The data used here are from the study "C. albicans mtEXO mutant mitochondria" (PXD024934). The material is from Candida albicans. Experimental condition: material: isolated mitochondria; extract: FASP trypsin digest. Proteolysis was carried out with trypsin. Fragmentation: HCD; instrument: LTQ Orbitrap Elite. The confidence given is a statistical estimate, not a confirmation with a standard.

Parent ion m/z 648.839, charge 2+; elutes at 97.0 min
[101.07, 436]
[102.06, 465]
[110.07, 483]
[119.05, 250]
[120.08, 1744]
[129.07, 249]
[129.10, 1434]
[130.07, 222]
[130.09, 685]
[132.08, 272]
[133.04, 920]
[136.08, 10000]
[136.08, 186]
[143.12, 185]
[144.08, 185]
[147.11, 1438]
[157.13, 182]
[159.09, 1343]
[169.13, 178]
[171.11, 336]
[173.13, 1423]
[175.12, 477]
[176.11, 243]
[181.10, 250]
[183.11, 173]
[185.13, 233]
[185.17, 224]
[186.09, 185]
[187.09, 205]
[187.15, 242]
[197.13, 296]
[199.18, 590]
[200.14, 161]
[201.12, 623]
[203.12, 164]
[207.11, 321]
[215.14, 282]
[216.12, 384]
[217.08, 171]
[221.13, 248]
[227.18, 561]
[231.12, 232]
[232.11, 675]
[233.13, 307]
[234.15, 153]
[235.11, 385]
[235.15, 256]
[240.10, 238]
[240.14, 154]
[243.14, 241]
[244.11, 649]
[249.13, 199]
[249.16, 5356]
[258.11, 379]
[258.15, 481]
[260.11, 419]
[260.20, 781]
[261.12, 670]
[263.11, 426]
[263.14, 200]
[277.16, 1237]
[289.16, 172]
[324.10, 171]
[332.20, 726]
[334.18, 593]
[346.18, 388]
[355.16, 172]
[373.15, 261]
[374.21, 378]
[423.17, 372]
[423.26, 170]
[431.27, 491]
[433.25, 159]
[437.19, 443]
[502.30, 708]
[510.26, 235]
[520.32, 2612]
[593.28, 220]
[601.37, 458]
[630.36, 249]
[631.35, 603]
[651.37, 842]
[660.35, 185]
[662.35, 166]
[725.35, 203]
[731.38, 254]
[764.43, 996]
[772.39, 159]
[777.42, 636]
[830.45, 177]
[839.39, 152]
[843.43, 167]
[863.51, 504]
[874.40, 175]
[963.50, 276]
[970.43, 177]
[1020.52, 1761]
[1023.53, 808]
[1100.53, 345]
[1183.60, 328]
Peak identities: 147.11: y1 +K, 260.20: y2 +L, 423.26: y3 +Y, 520.32: y4 +P, 777.42: y6 +EQ, 963.50: y7 +W, 1020.52: y8 +G, 1183.60: y9 +Y, 277.16: b2 +LY, 334.18: b3 +G, 129.10: y1-H2O, 130.09: y1-NH3, 502.30: y4-H2O, 631.35: y5-NH3, 249.16: a2, 216.12: int(GW-CO), 233.13: int(PY-CO), 240.10: int(EQ-H2O), 244.11: int(GW), 258.11: int(EQ), 261.12: int(PY), 355.16: int(EQP), 374.21: int(PYL), 101.07: imm. Q, 102.06: imm. E, 136.08: imm. Y, 159.09: imm. W
Suggested sequence: LYGWEQPYLK [0.99]
Calculated monoisotopic mass: 1295.6550 Da
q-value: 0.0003
Protein's organism: Candida albicans
Measured neutral mass: 1295.663 Da
Residues whose order the peaks leave open: E5-Q6